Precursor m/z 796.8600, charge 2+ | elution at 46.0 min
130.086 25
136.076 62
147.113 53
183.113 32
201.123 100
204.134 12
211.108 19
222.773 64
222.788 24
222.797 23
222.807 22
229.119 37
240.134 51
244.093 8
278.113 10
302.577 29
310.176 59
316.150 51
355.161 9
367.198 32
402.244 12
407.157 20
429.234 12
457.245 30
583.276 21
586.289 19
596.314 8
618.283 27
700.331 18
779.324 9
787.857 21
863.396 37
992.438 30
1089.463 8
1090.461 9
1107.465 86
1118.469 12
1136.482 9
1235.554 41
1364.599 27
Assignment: EVEKDEYNEFYK
Reliability: firm
Runners-up: n/a
Modifications: none; Elemental formula: C72H101N15O26; Calculated monoisotopic mass: 1591.7042 Da; Mass error: +0.8 ppm; Neutral mass: 1591.705 Da; Order not shown by the fragments: E1-V2
Fragment assignments:
130.086 25 y1-NH3
136.076 62 immonium Y
147.113 53 y1
183.113 32 unassigned
201.123 100 a2
204.134 12 unassigned
211.108 19 b2-H2O
222.773 64 unassigned
222.788 24 unassigned
222.797 23 unassigned
222.807 22 unassigned
229.119 37 b2
240.134 51 unassigned
244.093 8 internal NE
278.113 10 internal YN
302.577 29 unassigned
310.176 59 y2
316.150 51 unassigned
355.161 9 unassigned
367.198 32 unassigned
402.244 12 unassigned
407.157 20 internal EYN
429.234 12 unassigned
457.245 30 y3
583.276 21 b5-H2O
586.289 19 y4
596.314 8 unassigned
618.283 27 y9(2+)
700.331 18 y5
779.324 9 unassigned
787.857 21 parent-H2O(2+)
863.396 37 y6
992.438 30 y7
1089.463 8 y8-H2O
1090.461 9 y8-H2O iso1
1107.465 86 y8
1118.469 12 b9-H2O
1136.482 9 b9
1235.554 41 y9
1364.599 27 y10

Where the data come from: The sample under study is from Cajanus cajan. Recorded for this sample: material: leaf. The digesting enzyme was trypsin. The instrument in this experiment was Q Exactive HF.